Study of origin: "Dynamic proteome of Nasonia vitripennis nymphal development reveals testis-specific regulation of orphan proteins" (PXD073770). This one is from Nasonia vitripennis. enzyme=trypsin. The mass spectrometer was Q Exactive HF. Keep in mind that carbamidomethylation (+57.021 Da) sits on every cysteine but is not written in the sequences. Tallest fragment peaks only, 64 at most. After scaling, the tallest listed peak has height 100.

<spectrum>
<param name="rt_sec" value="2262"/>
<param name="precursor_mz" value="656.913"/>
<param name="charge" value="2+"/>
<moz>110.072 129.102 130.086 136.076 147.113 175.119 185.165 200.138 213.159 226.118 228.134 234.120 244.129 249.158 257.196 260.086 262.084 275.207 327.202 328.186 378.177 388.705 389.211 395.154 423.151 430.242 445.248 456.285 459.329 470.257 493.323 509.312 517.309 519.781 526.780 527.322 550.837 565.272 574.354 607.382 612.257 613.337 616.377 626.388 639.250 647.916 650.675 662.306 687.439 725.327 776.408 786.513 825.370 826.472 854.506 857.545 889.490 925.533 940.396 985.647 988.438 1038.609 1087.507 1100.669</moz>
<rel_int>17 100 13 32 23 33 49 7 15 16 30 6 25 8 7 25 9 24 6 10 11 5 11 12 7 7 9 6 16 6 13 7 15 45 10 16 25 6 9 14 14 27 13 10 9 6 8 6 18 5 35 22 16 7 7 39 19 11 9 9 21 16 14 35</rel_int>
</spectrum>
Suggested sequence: VIDKAVIDAIKK (confidence 99%)
Mods: none
Formula: C60H109N15O17
Explained intensity: 47%
Backbone bonds with an ion: 11 of 11
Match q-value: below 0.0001
Protein's organism: Nasonia vitripennis
Order not fixed by the main ion series: none
Identified fragments:
y1-H2O: 129.102
y1-NH3: 130.086
y1: 147.113
a2: 185.165
b2: 213.159
y2-H2O: 257.196
y2: 275.207
b3: 328.186
b4: 456.285
y4: 459.329
y9^2: 493.323
b5-H2O: 509.312
b5: 527.322
y10^2: 550.837
y5: 574.354
y11^2: 607.382
b6: 626.388
y6: 687.439
y7: 786.513
b8: 854.506
y8: 857.545
b9: 925.533
y9: 985.647
b10: 1038.609
y10: 1100.669
Probable second peptide in the scan: INVYYNEASGGK, charge 2, m/z 657.82; its peaks: b2 228.134, b3 327.202, y7 662.306, y8 825.370, y9 988.438, y10 1087.507